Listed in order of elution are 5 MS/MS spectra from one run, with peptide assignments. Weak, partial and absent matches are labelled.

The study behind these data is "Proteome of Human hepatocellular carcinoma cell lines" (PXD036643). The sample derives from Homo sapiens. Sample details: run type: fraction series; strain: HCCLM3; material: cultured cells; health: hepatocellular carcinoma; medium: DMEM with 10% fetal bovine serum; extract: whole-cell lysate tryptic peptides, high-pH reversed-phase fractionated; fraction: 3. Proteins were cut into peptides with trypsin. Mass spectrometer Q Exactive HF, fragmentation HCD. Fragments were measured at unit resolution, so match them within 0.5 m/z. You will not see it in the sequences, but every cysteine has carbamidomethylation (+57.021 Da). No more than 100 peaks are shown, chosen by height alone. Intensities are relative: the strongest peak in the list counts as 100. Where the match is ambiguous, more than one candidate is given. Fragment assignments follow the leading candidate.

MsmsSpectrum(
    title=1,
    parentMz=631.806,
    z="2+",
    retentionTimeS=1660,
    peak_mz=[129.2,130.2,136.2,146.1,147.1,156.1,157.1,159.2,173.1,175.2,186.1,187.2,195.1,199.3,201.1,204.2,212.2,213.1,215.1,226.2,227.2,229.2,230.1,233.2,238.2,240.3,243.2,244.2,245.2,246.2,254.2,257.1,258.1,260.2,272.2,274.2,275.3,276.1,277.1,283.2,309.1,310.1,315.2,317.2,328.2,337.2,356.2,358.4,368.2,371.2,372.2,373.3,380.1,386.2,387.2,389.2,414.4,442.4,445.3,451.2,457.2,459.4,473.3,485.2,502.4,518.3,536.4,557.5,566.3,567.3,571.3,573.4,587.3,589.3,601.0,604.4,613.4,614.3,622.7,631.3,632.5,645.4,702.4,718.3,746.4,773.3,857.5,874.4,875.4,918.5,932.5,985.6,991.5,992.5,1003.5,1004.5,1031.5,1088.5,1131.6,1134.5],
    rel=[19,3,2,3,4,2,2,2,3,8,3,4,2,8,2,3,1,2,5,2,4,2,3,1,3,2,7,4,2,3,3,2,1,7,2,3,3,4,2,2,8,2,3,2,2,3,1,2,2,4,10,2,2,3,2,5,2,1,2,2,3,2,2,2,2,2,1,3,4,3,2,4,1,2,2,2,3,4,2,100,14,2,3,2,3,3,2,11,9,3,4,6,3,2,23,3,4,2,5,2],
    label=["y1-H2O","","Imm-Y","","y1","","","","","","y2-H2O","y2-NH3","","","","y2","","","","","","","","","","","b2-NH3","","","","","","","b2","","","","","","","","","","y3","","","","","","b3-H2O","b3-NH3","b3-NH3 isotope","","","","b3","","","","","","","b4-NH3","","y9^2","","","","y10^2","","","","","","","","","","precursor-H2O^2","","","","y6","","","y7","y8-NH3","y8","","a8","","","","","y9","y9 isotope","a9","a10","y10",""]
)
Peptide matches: {"MKETAEAYLGK plus a sodium ion in place of a proton (+21.982 Da), site not determined": 0.90}
Species: Homo sapiens
Neutral mass: 1261.597 Da

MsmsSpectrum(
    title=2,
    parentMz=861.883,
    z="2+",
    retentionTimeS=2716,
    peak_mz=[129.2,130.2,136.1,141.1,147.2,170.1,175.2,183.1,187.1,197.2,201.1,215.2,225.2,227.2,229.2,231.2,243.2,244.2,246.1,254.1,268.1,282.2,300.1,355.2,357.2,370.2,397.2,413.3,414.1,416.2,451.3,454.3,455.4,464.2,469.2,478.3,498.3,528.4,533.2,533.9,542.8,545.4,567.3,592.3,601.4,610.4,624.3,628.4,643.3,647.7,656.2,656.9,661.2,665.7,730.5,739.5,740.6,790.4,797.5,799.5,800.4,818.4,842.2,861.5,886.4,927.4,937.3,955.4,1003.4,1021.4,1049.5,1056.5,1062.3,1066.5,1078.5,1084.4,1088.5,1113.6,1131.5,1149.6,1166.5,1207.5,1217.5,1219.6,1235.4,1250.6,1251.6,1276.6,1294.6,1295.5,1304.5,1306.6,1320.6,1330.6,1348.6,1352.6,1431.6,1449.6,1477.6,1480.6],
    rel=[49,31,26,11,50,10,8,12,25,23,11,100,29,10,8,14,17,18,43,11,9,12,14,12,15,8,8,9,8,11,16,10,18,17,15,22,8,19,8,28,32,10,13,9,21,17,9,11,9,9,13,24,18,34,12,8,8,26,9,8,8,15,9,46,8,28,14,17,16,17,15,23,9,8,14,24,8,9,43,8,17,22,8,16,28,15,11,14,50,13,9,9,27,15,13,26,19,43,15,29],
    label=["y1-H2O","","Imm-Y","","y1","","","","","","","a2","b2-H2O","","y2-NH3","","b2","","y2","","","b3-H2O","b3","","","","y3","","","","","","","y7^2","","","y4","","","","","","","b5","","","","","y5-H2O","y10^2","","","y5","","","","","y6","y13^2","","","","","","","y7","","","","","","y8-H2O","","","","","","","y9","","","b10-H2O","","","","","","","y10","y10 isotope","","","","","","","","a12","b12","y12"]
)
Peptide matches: {"ELGEYGFHEYTEVK and a sodium ion in place of a proton (+21.982 Da), position not fixed by the fragments": 0.90}
Species: Homo sapiens
Neutral mass: 1721.751 Da

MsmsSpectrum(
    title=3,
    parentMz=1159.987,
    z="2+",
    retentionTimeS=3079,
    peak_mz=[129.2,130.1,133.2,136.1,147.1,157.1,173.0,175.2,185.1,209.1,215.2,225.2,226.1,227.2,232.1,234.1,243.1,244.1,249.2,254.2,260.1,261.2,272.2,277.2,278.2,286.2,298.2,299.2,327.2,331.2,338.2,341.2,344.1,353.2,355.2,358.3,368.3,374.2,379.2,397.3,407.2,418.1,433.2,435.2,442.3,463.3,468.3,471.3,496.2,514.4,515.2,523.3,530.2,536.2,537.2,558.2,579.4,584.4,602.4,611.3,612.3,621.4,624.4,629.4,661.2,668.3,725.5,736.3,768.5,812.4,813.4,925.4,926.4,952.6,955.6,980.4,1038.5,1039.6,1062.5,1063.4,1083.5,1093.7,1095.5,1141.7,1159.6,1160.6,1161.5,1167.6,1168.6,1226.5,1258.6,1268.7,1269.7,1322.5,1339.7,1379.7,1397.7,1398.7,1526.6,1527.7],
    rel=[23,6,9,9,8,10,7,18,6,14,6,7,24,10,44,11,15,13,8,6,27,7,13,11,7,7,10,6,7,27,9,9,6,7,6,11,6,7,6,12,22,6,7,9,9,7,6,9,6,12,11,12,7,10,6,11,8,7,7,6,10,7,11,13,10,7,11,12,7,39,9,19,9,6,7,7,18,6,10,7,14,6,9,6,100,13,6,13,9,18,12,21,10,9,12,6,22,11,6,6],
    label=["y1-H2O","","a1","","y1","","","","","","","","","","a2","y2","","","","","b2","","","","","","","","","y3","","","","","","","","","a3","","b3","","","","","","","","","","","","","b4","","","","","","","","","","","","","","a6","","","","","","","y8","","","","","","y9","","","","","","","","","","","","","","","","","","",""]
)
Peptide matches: {"CVFEMPNENDKLNDMEPSK and a sodium ion in place of a proton (+21.982 Da), position not fixed by the fragments": 0.40}
Neutral mass: 2317.959 Da

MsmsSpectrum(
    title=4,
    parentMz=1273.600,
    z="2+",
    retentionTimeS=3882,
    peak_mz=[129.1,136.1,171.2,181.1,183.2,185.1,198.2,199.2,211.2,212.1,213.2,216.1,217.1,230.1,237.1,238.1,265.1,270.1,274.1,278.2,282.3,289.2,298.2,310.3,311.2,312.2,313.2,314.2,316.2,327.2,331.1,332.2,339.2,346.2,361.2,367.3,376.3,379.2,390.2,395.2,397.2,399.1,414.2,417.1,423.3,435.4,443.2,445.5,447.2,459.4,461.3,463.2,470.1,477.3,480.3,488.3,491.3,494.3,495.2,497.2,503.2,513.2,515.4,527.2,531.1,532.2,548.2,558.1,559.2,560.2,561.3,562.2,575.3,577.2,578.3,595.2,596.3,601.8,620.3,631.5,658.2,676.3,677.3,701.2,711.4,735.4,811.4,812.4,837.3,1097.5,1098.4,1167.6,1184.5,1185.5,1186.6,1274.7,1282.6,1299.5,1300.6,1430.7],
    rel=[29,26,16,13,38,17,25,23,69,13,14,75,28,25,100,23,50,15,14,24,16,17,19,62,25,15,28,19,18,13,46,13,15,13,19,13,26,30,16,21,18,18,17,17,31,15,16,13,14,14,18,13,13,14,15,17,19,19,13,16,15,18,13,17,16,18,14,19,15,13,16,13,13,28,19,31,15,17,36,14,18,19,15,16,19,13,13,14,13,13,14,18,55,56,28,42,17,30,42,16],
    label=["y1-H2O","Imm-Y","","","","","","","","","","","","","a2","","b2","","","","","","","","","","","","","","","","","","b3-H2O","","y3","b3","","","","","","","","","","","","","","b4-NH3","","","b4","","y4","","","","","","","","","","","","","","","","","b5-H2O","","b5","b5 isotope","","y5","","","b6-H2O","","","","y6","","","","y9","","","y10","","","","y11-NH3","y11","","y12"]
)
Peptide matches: {"TYNTDVPLVLMN(+0.98)SFNTDEDTKK": 0.80, "TYNTDVPLVLMNSFN(+0.98)TDEDTKK": 0.10}
The site of the modification is ambiguous.
Species: Homo sapiens
Neutral mass: 2545.185 Da

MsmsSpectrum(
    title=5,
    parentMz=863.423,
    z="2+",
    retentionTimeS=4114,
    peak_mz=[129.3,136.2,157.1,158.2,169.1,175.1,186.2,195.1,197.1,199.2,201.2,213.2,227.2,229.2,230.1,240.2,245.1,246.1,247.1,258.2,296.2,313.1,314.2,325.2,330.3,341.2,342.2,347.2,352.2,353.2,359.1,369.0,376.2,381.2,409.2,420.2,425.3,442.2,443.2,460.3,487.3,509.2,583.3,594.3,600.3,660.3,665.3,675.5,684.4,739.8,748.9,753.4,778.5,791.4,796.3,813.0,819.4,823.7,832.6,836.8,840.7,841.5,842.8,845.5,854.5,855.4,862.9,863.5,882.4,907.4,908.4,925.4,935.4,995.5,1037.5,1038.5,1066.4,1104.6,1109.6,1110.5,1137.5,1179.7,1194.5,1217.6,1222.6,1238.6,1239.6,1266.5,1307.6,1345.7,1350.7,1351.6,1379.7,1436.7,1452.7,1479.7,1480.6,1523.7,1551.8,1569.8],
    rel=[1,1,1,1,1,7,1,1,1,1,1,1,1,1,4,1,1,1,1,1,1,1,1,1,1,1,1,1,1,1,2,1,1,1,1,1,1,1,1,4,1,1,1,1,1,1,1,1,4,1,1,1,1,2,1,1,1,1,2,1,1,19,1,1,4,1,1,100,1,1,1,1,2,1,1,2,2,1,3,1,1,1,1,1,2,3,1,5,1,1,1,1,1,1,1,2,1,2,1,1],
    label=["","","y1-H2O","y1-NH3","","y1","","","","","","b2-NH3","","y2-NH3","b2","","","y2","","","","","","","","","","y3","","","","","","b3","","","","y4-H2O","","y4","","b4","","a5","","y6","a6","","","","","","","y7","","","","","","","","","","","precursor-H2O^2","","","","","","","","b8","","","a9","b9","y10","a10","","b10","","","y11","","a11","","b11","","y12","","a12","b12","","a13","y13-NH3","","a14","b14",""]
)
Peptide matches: {"TQEQLALEMAELTAR + a sodium ion in place of a proton (+21.982 Da) (site open)": 0.90}
Species: Homo sapiens
Neutral mass: 1724.831 Da